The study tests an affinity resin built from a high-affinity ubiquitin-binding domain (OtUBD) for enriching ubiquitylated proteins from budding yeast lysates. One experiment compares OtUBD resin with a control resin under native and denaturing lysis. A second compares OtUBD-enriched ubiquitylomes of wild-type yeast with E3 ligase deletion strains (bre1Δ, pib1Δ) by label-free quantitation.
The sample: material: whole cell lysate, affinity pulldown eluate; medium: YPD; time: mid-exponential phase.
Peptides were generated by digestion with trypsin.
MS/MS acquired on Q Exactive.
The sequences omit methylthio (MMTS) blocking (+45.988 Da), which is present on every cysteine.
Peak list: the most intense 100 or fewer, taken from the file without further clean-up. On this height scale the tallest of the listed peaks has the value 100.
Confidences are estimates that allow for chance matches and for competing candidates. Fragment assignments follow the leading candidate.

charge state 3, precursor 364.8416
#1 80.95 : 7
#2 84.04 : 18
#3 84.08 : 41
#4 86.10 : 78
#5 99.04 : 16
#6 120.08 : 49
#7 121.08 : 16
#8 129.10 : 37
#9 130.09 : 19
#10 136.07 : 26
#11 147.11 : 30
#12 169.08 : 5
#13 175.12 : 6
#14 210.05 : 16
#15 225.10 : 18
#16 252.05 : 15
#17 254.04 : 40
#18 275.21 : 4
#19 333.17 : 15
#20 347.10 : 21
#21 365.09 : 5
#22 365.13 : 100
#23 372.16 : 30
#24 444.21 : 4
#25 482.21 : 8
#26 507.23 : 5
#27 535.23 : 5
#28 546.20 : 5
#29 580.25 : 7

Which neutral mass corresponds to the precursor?
The expression (m/z − 1.00728) × 3 evaluates to 1091.503 Da.

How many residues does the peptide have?
Its length is 9 residues.

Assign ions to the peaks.
y1 +K (147.11), y3 +GE (333.17), b2 +SH (225.10), b3 +F (372.16), b4 +Y (535.23), y1-H2O (129.10), y1-NH3 (130.09), y4-NH3 (444.21), a4 (507.23), imm. E-H2O (84.04), imm. K-NH3 (84.08), imm. F (120.08), imm. Y (136.07)

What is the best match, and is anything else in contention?
SHFYPQGEK (prob. 99%)

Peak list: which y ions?
y1 and y3.

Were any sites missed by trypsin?
The peptide contains none.

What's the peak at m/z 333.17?
The ion at m/z 333.17 is y3, corresponding to the last 3 residues (GEK), charge 1+.

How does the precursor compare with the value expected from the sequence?
The expected m/z is 364.8418, making the error -0.6 ppm.